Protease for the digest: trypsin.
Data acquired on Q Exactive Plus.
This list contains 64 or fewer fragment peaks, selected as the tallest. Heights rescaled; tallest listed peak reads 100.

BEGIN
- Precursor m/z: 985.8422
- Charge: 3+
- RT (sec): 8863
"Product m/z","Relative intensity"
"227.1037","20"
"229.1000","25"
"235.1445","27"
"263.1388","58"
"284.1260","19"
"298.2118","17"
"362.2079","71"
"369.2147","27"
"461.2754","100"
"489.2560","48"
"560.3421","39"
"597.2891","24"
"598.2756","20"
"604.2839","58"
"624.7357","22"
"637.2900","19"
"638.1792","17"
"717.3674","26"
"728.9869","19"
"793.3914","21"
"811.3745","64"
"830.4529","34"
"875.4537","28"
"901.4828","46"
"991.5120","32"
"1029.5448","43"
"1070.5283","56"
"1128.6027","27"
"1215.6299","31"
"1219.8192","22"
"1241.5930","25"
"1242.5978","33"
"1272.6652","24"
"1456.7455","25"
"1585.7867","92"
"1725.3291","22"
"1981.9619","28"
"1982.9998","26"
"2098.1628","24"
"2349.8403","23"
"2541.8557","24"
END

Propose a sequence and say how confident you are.
#1 VYVVVPMWPEGLPESGSVQAILDWQR | 0.99

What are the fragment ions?
227.1037	internal PE
229.1000	internal PM
235.1445	a2
263.1388	b2
284.1260	internal PEG
298.2118	internal VVV
362.2079	b3
461.2754	b4
489.2560	y3
560.3421	b5
604.2839	y4
717.3674	y5
793.3914	y14++
830.4529	y6
901.4828	y7
991.5120	y18++
1029.5448	y8
1128.6027	y9
1215.6299	y10
1272.6652	y11
1585.7867	y14
1981.9619	y18

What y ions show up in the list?
y3, y4, y5, y6, y7, y8, y9, y10, y11, y14 and y18.